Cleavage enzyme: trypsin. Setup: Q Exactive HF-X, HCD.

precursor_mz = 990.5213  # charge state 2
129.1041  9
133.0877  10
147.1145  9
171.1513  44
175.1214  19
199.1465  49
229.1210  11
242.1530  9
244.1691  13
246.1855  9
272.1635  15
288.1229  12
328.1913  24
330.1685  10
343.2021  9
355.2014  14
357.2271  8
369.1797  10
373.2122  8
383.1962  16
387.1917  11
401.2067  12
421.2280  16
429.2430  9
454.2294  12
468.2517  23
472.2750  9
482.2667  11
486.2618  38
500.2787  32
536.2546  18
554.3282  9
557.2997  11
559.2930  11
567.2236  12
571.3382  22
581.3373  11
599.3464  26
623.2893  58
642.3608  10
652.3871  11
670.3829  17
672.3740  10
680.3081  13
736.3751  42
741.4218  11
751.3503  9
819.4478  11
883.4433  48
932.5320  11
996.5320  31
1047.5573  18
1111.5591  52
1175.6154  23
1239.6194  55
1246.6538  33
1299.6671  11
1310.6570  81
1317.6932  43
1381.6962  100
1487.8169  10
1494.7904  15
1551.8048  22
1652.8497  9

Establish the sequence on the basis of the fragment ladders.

Precursor m/z 990.5213, charge 2+, neutral mass 1979.028 Da.

y series, read from the C-terminus, beginning at water plus a proton (19.018):
y1 175.1214: +156.1036 = R
y3 421.2280: +246.1066 = a gap that may be M(+15.99) + V (this step gives no order)
y4 536.2546: +115.0266 = D
y5 623.2893: +87.0347 = S
y6 736.3751: +113.0858 = L/I
y7 883.4433: +147.0682 = F
y8 996.5320: +113.0887 = L/I
y9 1111.5591: +115.0271 = D
y10 1239.6194: +128.0603 = Q
y11 1310.6570: +71.0376 = A
y12 1381.6962: +71.0392 = A
y13 1494.7904: +113.0942 = L/I
y14 1551.8048: +57.0144 = G
y15 1652.8497: +101.0449 = T
Step from the final y ion to the whole peptide (MH+): 327.19 = a gap of unknown composition

b ions in order from the N-terminus, measured from a proton (1.007):
b2 199.1465: +198.1392 = a gap consistent with V + V
b3 328.1913: +129.0448 = E
b4 429.2430: +101.0517 = T
b5 486.2618: +57.0188 = G
b6 599.3464: +113.0846 = L/I
b7 670.3829: +71.0365 = A
b8 741.4218: +71.0389 = A

So far the sequence reads [gap 198.1392]ETGLAAQDLFLSD[gap 246.1066]R, with masses in place of the unread parts. Leu and Ile weigh the same, so both are written L.

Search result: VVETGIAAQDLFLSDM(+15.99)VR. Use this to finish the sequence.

198.1392 Da is VV, whose residues add up to 198.137.
246.1066 Da is M(+15.99)V, whose residues add up to 246.104.
Peptide mass: 1979.003 Da (calculated).

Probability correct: 0.99
Fragment matches:
m/z 171.1513: a2
m/z 175.1214: y1
m/z 199.1465: b2
m/z 229.1210: internal-VE
m/z 242.1530: internal-GIA
m/z 272.1635: internal-TGI
m/z 288.1229: internal-ETG
m/z 328.1913: b3
m/z 330.1685: internal-VET
m/z 343.2021: internal-TGIA
m/z 357.2271: y3-CH4SO
m/z 387.1917: internal-VETG
m/z 401.2067: internal-ETGI
m/z 421.2280: y3
m/z 429.2430: b4
m/z 468.2517: b5-H2O
m/z 486.2618: b5
m/z 536.2546: y4
m/z 559.2930: y5-CH4SO
m/z 581.3373: b6-H2O
m/z 599.3464: b6
m/z 623.2893: y5
m/z 670.3829: b7
m/z 672.3740: y6-CH4SO
m/z 736.3751: y6
m/z 741.4218: b8
m/z 819.4478: y7-CH4SO
m/z 883.4433: y7
m/z 932.5320: y8-CH4SO
m/z 996.5320: y8
m/z 1047.5573: y9-CH4SO
m/z 1111.5591: y9
m/z 1175.6154: y10-CH4SO
m/z 1239.6194: y10
m/z 1246.6538: y11-CH4SO
m/z 1310.6570: y11
m/z 1317.6932: y12-CH4SO
m/z 1381.6962: y12
m/z 1494.7904: y13
m/z 1551.8048: y14
m/z 1652.8497: y15